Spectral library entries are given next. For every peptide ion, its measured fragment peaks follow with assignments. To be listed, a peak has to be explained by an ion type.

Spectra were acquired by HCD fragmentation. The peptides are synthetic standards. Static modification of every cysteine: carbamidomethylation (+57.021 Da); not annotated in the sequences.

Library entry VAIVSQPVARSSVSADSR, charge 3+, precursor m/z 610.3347
143.1178	19	a(2)
157.1337	6	internal-AI-CO
158.0929	2	y(1)-NH3
169.1333	3	internal-PV-CO
171.1127	30	b(2)
175.1189	7	y(1)
185.1282	4	internal-AI
185.1645	14	internal-IV-CO
187.1074	3	internal-VS
197.1282	2	internal-PV
213.1595	6	internal-IV
216.0979	4	y(4)-NH3²⁺
245.1241	3	y(2)-NH3
262.1507	89	y(2)
284.1968	23	b(3)
355.2707	3	a(4)
383.2664	2	b(4)
535.2496	3	y(5)
607.8117	8	y(12)-NH3²⁺
616.3226	50	y(12)²⁺
634.3136	2	y(6)
671.3475	3	y(13)-H2O²⁺
671.8379	5	y(13)-NH3²⁺
680.3517	12	y(13)²⁺
714.8640	4	y(14)-H2O²⁺
715.3583	4	y(14)-NH3²⁺
723.8683	100	y(14)²⁺
764.4033	5	y(15)-H2O²⁺
764.8966	6	y(15)-NH3²⁺
773.4017	82	y(15)²⁺
808.3870	4	y(8)
821.4326	2	y(16)-NH3²⁺
829.9447	42	y(16)²⁺
865.4625	21	y(17)²⁺
1018.4889	2	y(10)-NH3
1214.6094	6	y(12)-NH3
Confidence: 99%